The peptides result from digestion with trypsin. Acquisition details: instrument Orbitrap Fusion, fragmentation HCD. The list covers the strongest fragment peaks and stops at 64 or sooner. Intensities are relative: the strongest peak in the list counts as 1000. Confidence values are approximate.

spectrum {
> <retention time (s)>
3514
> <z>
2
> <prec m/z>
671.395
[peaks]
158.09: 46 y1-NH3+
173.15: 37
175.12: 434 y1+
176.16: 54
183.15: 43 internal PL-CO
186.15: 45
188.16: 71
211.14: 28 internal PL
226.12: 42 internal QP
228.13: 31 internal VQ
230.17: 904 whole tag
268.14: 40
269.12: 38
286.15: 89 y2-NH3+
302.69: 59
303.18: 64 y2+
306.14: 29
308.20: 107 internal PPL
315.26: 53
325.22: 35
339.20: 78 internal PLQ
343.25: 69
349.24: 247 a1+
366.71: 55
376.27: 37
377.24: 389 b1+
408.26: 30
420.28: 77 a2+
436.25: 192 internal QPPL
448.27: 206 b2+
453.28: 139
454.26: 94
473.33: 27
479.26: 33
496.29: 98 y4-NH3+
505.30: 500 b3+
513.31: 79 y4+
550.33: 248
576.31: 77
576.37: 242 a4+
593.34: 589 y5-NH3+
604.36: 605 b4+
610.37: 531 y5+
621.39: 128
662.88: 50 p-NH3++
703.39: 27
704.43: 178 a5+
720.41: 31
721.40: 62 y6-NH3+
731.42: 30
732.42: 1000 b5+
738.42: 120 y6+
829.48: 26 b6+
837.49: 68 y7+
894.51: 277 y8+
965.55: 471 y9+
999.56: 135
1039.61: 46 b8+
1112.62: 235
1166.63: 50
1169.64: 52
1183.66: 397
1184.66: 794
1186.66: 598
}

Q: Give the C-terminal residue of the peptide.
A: Arginine, i.e. R.

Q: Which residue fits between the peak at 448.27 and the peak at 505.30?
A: The spacing comes out at 57.03. That corresponds to glycine (G), residue mass 57.02.

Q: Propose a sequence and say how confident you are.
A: {"[TMT6plex]-FAGVQPPLQR": "firm, 99%"}